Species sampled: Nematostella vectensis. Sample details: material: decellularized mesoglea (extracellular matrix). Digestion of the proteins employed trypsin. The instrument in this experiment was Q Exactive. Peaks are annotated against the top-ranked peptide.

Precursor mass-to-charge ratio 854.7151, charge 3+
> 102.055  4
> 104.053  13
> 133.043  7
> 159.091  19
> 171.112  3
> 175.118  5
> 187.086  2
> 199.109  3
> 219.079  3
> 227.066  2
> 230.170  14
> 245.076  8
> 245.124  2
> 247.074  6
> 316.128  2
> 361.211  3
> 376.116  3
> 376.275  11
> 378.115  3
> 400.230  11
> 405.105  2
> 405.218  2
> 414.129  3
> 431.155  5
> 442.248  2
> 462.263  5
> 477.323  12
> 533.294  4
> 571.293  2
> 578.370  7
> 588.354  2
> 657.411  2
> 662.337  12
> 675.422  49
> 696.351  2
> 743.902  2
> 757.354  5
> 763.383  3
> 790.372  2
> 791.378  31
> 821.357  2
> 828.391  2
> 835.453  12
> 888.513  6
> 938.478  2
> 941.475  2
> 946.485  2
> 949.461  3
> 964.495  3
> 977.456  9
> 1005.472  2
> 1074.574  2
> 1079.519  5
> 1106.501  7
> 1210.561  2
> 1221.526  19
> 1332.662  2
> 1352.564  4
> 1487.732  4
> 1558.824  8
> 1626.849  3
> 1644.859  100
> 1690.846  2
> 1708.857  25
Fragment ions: 376.275 y1 +K(tmt); 477.323 y2 +T; 578.370 y3 +T; 675.422 y4 +P; 835.453 y5 +C(cam); 964.495 y6 +E; 1079.519 y7 +D; 1210.561 y8 +M; 361.211 b1 +(tmt)-M; 533.294 b3 +TA; 662.337 b4 +E; 791.378 b5 +E; 977.456 b6 +W; 1106.501 b7 +E; 1221.526 b8 +D; 1352.564 b9 +M; 657.411 y4-18; 946.485 y6-18; 763.383 a5; 949.461 a6; 171.112 internal PT-28; 199.109 internal PT; 219.079 internal DM-28; 227.066 internal ED-18; 245.076 internal ED; 247.074 internal DM; 316.128 internal EW; 376.116 internal EDM; 378.115 internal DMM; 405.105 internal DEC(cam); 431.155 internal WED; 102.055 imm E; 104.053 imm M; 133.043 imm C(cam); 159.091 imm W; 230.170 cleaved tag
Best hit: (tmt)-MTAEEWEDMMDEC(cam)PTTK(tmt) (confidence 99%)
Formula: C101[13C]8H170N22[15N]2O38S4; Error: +1.4 ppm; Backbone bonds with an ion: 15 of 16; Taxon: Nematostella vectensis; Measured neutral mass: 2561.123 Da; Order not fixed by the main ion series: T2-A3